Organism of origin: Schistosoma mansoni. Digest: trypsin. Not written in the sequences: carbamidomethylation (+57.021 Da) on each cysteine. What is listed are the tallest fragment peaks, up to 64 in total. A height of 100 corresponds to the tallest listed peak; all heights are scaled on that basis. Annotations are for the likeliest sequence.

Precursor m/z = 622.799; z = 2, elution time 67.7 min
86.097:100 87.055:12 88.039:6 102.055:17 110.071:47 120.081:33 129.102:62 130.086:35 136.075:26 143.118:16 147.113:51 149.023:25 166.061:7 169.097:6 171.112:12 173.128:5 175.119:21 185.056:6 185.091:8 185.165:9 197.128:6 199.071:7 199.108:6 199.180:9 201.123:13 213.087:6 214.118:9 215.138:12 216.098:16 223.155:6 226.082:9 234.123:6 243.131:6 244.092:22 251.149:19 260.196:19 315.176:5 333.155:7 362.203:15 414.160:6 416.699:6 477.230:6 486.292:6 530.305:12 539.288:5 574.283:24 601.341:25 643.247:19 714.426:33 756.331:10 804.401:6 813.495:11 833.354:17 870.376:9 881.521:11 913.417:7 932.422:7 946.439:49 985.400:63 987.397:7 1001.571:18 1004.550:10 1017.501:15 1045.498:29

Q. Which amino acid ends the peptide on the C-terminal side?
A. K, lysine.

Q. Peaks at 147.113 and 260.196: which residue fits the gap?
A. Observed 113.083, residue mass 113.084, matched to leucine or isoleucine (L/I).

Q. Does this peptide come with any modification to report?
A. Yes, the peptide has cyclisation to pyroglutamate on the N-terminus.

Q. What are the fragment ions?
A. 86.097 (imm(L/I)), 87.055 (imm(N)), 88.039 (imm(D)), 102.055 (imm(E)), 129.102 (y1-H2O+), 130.086 (y1-NH3+), 147.113 (y1+), 260.196 (y2+), 643.247 (b5+), 756.331 (b6+), 870.376 (b7+), 985.400 (b8+)

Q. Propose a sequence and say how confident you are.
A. (pyro)-QMRDELNDIK (prob. 99%)
Looks chimeric with: NESTVIAAAVGGR, 2+, precursor 622.83. Ions: 175.119 (y1+), 244.092 (b2+), 530.305 (y6+), 601.341 (y7+), 714.426 (y8+), 813.495 (y9+), 1001.571 (y11+)